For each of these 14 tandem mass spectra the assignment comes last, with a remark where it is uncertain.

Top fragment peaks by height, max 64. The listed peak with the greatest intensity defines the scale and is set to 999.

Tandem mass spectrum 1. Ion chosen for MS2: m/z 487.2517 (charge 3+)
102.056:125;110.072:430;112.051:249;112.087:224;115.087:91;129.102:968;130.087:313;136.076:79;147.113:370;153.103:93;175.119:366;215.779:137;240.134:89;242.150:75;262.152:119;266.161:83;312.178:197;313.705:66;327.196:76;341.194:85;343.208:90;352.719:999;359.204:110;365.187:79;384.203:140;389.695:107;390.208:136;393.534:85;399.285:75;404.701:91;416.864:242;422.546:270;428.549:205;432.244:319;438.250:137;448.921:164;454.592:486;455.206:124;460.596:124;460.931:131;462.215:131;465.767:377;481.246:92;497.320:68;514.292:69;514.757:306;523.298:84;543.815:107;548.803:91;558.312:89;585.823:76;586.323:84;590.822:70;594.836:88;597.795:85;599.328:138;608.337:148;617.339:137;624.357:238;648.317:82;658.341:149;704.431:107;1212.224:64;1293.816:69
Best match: no confident match

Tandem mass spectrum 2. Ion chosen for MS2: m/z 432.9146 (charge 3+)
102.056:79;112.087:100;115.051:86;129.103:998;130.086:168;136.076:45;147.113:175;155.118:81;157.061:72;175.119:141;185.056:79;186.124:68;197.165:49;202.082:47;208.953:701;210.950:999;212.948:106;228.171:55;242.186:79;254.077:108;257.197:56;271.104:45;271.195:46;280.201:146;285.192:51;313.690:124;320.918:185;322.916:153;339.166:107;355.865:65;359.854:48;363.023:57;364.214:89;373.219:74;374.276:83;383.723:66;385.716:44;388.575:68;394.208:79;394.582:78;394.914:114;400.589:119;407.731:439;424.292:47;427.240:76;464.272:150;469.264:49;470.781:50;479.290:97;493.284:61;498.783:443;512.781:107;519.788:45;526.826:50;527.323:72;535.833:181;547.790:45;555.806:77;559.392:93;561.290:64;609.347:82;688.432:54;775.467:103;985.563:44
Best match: KLS[+79.9663]LSEGKVKK
Probability: 95%
Lower-ranked matches: nothing close
Annotated peaks: Imm-E = 102.056; y1-H2O = 129.103; y1-NH3 = 130.086; y1 = 147.113; b2 = 242.186; y2-H2O = 257.197; y5 2+ = 280.201; y3 = 374.276; b4-H3PO4 = 424.292; precursor-NH3 3+ = 427.240; y9-H3PO4 2+ = 479.290; b10-H3PO4 2+ = 526.826; y10-H3PO4 2+ = 535.833; y5 = 559.392; y6 = 688.432; y7 = 775.467

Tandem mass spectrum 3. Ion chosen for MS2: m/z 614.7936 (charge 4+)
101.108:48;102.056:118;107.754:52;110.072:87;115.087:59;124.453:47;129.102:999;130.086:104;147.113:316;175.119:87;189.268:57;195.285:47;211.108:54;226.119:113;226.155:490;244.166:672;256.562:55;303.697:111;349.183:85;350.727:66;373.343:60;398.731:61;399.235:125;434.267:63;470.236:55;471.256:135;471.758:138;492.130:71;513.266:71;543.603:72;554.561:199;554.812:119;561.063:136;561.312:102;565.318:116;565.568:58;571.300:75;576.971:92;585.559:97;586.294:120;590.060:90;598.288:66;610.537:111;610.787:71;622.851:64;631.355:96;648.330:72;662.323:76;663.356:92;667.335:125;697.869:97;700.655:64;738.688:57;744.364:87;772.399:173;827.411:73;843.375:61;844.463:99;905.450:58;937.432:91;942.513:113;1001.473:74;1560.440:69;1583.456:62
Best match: unknown

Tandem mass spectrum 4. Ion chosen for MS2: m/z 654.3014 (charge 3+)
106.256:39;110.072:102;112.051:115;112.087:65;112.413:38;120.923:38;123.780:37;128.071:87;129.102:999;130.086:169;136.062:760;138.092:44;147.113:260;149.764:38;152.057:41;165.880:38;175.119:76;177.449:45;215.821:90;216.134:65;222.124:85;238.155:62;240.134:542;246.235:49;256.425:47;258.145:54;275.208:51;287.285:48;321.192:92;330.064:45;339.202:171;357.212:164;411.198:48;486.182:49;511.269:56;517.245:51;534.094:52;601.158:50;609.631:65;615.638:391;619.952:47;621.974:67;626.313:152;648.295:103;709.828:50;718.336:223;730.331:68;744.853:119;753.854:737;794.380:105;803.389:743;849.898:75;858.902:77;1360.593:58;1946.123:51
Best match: none found

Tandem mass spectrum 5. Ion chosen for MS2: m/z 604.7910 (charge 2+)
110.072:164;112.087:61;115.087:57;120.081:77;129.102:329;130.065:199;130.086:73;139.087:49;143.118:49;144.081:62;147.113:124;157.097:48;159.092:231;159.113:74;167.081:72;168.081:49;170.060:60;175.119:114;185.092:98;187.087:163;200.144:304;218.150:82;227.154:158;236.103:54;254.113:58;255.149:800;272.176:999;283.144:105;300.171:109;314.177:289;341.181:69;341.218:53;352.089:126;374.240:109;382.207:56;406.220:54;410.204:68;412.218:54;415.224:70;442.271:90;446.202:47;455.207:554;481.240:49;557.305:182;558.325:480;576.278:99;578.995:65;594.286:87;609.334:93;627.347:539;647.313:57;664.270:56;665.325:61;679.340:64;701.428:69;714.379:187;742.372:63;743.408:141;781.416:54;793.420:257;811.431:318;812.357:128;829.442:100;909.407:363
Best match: WLPSS[+79.9663]PSGVAK
Probability: 95%
Lower-ranked matches: nothing close
Annotated peaks: y1-H2O = 129.102; y1-NH3 = 130.086; y1 = 147.113; int. GV = 157.097; Imm-W = 159.092; int. PS-H2O = 167.081; int. PS = 185.092; y2-H2O = 200.144; y2 = 218.150; a2 = 272.176; b2 = 300.171; y7-H3PO4 2+ = 314.177; int. PSGV = 341.181; int. PSS[+79.9663] = 352.089; y4 = 374.240; y9-H3PO4 2+ = 406.220; int. PSGVA = 412.218; y9-H2O 2+ = 446.202; y9 2+ = 455.207; y6 = 558.325; y7-H3PO4 = 627.347; y8-H3PO4 = 714.379; y9-H3PO4 = 811.431; y8 = 812.357; y9 = 909.407

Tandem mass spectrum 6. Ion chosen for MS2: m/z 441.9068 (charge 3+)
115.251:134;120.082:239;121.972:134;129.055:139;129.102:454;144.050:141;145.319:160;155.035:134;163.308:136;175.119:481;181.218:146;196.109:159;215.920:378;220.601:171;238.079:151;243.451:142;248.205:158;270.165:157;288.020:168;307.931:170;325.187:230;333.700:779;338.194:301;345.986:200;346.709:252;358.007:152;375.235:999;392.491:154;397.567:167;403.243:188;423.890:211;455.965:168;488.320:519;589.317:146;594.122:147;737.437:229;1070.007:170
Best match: no confident match

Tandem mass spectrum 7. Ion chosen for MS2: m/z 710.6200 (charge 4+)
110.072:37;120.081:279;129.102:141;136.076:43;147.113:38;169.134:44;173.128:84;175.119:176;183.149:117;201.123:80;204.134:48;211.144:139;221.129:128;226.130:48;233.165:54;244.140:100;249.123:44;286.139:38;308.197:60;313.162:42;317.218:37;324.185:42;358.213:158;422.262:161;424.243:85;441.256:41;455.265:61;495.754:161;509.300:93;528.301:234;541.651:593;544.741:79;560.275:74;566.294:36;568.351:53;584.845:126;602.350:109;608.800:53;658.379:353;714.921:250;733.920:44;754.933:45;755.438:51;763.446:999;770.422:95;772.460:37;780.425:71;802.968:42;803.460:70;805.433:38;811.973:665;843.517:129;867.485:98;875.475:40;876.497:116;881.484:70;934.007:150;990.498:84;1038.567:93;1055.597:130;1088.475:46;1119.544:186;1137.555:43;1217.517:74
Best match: RSS[+79.9663]KSFSLDEPPLFIPDNIATIRR
Probability: 65%
Lower-ranked matches: RS[+79.9663]SKSFSLDEPPLFIPDNIATIRR (20%); RSSKS[+79.9663]FSLDEPPLFIPDNIATIRR (10%)
The doubt is over which residue is modified.
Annotated peaks (first sequence): Imm-F = 120.081; int. SL-CO = 173.128; y1 = 175.119; int. PL-CO = 183.149; int. SL = 201.123; int. PL = 211.144; b4-H3PO4 2+ = 221.129; b2-H2O = 226.130; b2 = 244.140; int. PPL = 308.197; b3-H3PO4 = 313.162; int. PLF = 358.213; y7 2+ = 422.262; b4-H3PO4 = 441.256; int. PPLF = 455.265; b9-H3PO4 2+ = 495.754; y13 3+ = 509.300; y9 2+ = 528.301; y14 3+ = 541.651; b9 2+ = 544.741; b10-H3PO4 2+ = 560.275; int. PPLFI = 568.351; y10 2+ = 584.845; b11-H3PO4 2+ = 608.800; y11 2+ = 658.379; y12 2+ = 714.921; y13-NH3 2+ = 754.933; y13-NH3 2+ 13C = 755.438; y13 2+ = 763.446; y14-H2O 2+ = 802.968; y14-NH3 2+ = 803.460; y14 2+ = 811.973; y7 = 843.517; y15-H2O 2+ = 867.485; b8-H3PO4 = 875.475; y15 2+ = 876.497; y16 2+ = 934.007; b9-H3PO4 = 990.498; y9-NH3 = 1038.567; y9 = 1055.597; b9 = 1088.475; b10-H3PO4 = 1119.544; b10 = 1217.517

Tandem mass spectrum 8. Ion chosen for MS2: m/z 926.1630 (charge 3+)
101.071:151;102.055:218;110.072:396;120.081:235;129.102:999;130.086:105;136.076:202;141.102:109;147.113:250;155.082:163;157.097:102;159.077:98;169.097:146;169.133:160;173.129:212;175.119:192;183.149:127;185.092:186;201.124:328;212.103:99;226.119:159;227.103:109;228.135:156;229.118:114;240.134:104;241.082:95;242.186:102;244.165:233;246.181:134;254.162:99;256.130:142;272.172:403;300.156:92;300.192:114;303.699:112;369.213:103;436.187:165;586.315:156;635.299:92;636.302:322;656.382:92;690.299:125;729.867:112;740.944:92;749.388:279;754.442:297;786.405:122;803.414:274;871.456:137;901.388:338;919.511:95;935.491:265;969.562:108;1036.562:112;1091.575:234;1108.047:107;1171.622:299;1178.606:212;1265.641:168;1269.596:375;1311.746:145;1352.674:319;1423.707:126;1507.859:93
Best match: unidentified

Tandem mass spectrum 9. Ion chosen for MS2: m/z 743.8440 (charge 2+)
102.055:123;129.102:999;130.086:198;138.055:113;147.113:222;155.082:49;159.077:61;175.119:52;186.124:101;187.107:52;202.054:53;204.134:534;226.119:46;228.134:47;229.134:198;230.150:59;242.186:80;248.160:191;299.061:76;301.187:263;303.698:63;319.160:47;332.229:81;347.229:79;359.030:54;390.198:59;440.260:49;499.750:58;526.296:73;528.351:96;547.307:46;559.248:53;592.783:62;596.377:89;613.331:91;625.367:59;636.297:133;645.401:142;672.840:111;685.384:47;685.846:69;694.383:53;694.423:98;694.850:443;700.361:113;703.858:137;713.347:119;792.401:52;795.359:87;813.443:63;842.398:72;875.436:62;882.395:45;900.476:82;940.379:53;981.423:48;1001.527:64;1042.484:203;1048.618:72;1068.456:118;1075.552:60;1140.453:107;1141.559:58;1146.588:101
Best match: no peptide assigned

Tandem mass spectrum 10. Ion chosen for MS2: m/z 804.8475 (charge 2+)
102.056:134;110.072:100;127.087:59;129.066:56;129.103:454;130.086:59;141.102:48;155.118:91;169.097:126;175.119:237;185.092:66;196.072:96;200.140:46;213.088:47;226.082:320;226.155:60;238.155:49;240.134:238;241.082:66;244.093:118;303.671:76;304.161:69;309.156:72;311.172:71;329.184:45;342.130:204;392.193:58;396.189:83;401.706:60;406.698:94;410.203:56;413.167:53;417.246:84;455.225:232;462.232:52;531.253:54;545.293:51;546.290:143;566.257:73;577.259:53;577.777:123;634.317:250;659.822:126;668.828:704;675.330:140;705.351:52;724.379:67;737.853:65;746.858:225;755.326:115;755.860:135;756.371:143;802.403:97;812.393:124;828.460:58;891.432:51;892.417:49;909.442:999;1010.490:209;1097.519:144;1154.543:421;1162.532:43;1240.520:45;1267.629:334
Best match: SSS[+79.9663]LGSTPHEELER
Probability: 70%
Lower-ranked matches: S[+79.9663]SSLGSTPHEELER (15%); SS[+79.9663]SLGSTPHEELER (10%)
The doubt is over which residue is modified.
Annotated peaks (first sequence): Imm-E = 102.056; Imm-H = 110.072; y1 = 175.119; b3-H3PO4 = 244.093; y2 = 304.161; y3 = 417.246; y7 2+ = 455.225; y4 = 546.290; y10 2+ = 577.777; y11 2+ = 634.317; y5 = 675.330; precursor-H3PO4 2+ = 755.860; precursor-H3PO4 2+ 13C = 756.371; y6 = 812.393; y7-H2O = 891.432; y7-NH3 = 892.417; y7 = 909.442; y8 = 1010.490; y9 = 1097.519; y10 = 1154.543; y11 = 1267.629

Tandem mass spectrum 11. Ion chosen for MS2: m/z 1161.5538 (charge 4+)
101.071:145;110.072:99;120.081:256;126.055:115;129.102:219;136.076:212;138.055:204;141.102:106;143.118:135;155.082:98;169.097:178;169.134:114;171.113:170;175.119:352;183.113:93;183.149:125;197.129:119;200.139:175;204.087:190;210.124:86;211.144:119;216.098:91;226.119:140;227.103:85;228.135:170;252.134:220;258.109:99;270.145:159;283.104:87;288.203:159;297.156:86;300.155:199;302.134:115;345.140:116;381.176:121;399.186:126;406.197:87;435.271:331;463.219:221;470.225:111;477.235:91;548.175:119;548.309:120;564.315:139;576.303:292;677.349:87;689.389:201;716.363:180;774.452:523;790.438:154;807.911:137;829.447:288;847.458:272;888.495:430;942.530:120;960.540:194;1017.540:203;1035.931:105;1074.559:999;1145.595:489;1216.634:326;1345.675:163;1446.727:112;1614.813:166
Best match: AVEYLLTGIPGS[+79.9663]PEPEHGSVQESQVSEQPATEAAGENPLEFLR
Probability: 65%
Lower-ranked matches: AVEYLLTGIPGSPEPEHGS[+79.9663]VQESQVSEQPATEAAGENPLEFLR (15%); AVEYLLTGIPGSPEPEHGSVQES[+79.9663]QVSEQPATEAAGENPLEFLR (10%); AVEYLLTGIPGSPEPEHGSVQESQVS[+79.9663]EQPATEAAGENPLEFLR (10%)
The doubt is over which residue is modified.
Annotated peaks (first sequence): Imm-Q = 101.071; Imm-H = 110.072; Imm-F = 120.081; Imm-Y = 136.076; int. PA-CO = 141.102; a2 = 143.118; int. PG = 155.082; int. PA = 169.097; b2 = 171.113; y1 = 175.119; int. IP-CO = 183.149; int. VQ-CO = 200.139; int. IP = 211.144; int. SQ = 216.098; int. QP = 226.119; int. PE = 227.103; int. VQ = 228.135; int. PAT-H2O = 252.134; int. QE = 258.109; int. PAT = 270.145; y2 = 288.203; int. QPA = 297.156; b3 = 300.155; int. ATE = 302.134; int. QES = 345.140; int. PATE = 399.186; int. EYL = 406.197; y3 = 435.271; b4 = 463.219; int. PATEA = 470.225; int. PGS[+79.9663]PE = 548.175; a5 = 548.309; y4 = 564.315; b5 = 576.303; b6 = 689.389; y6 = 774.452; b7 = 790.438; y15 2+ = 807.911; b8-H2O = 829.447; b8 = 847.458; y7 = 888.495; b9-H2O = 942.530; b9 = 960.540; y8 = 1017.540; y9 = 1074.559; y10 = 1145.595; y11 = 1216.634; y12 = 1345.675; y13 = 1446.727; y15 = 1614.813

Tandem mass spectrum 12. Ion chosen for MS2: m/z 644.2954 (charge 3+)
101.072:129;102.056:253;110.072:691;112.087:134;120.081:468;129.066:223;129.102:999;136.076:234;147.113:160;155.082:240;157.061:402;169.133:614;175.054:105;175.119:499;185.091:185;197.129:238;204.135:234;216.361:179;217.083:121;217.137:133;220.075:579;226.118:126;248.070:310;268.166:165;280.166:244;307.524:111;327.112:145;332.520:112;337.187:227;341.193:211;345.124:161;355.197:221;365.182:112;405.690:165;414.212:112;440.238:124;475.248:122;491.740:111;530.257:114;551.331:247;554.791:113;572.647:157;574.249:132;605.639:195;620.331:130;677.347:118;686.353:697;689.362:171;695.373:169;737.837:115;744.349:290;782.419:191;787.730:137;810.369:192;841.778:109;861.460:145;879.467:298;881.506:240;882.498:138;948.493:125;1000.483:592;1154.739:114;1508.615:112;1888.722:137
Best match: C[+57.0215]SPVPGLSSS[+79.9663]PSGSPLHGK
Probability: 75%
Lower-ranked matches: C[+57.0215]SPVPGLSS[+79.9663]SPSGSPLHGK (10%); C[+57.0215]SPVPGLS[+79.9663]SSPSGSPLHGK (10%)
The doubt is over which residue is modified.
Annotated peaks (first sequence): Imm-H = 110.072; y1-H2O = 129.102; y1 = 147.113; y2 = 204.135; a2 = 220.075; b2 = 248.070; int. PGL = 268.166; b3-H2O = 327.112; y3 = 341.193; b3 = 345.124; int. PGLS = 355.197; y9 2+ = 440.238; y5 = 551.331; y15 2+ = 744.349; y8 = 782.419; y9-H2O = 861.460; y9 = 879.467; y10-H3PO4 = 948.493

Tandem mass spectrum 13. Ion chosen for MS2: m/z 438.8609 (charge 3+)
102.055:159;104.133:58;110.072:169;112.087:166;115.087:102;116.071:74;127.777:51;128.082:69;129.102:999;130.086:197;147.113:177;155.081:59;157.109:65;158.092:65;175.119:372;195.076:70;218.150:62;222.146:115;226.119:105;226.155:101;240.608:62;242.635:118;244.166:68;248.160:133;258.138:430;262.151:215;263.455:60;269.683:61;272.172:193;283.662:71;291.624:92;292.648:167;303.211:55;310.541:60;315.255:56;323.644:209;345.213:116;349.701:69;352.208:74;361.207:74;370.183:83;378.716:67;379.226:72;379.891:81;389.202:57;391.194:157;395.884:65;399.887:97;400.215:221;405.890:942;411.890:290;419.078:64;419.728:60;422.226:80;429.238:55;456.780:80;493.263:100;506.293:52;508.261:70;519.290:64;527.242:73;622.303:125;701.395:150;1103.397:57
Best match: no reliable match

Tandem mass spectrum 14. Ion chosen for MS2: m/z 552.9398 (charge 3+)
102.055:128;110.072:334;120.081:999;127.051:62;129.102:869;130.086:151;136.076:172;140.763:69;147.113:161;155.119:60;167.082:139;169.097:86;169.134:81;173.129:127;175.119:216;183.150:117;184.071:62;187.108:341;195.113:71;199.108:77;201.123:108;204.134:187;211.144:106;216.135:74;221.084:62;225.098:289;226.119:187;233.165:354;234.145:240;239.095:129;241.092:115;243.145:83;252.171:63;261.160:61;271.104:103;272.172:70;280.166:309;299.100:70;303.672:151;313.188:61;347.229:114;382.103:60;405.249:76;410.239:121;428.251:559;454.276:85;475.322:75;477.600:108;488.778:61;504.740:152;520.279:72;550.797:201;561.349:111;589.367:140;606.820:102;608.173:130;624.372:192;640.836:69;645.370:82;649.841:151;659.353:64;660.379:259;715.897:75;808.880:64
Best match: unidentified

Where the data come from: The specimen is from Homo sapiens. The study examines the signalling pathways downstream of the mammalian 3' end processing factor CFIm. Human cell lines with siRNA knockdown or stable overexpression of CFIm25 (NUDT21) or CFIm68 (CPSF6) were profiled by multi-omics, including TMT-labelled proteome and phosphoproteome analysis. These runs are phosphopeptide-enriched TMT pools that each combine several conditions. For these measurements the instrument was Q Exactive HF.